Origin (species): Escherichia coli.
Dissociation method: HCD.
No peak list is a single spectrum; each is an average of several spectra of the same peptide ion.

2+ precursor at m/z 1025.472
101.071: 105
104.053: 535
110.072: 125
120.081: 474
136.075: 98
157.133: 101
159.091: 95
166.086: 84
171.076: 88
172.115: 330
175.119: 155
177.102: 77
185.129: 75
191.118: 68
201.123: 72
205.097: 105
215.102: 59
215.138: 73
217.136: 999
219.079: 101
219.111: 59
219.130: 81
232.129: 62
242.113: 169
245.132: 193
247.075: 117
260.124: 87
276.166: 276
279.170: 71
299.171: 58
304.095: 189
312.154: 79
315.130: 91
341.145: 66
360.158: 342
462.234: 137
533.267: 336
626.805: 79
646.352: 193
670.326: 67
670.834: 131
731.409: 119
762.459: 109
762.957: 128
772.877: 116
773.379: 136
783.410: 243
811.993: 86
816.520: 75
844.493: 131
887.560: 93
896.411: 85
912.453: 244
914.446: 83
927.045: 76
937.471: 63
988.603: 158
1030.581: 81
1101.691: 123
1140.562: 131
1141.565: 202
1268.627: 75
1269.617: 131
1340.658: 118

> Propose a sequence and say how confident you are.
  MLDM[Oxidation]GFAQDIEHIAGETR, probability 99%

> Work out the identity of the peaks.
m/z 175.119: y1
m/z 276.166: y2
m/z 462.234: y4
m/z 533.267: y5
m/z 646.352: y6
m/z 783.410: y7
m/z 912.453: y8
m/z 1140.562: y10
m/z 1268.627: y11
m/z 670.326: y12 2+
m/z 245.132: b2
m/z 360.158: b3
m/z 217.136: a2
m/z 157.133: internal-IA-CO
m/z 177.102: internal-GF-CO
m/z 185.129: internal-IA
m/z 191.118: internal-FA-CO
m/z 205.097: internal-GF
m/z 219.111: internal-FA
m/z 315.130: internal-AQD
m/z 101.071: imm. Q
m/z 104.053: imm. M
m/z 110.072: imm. H
m/z 120.081: imm. F

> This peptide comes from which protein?
ATP-dependent RNA helicase SrmB (srmB, P21507), residues 162 to 179.

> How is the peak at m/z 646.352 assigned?
At m/z 646.352 the ion is y6, which denotes the last 6 residues (IAGETR), charge 1+.

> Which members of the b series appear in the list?
b2 and b3.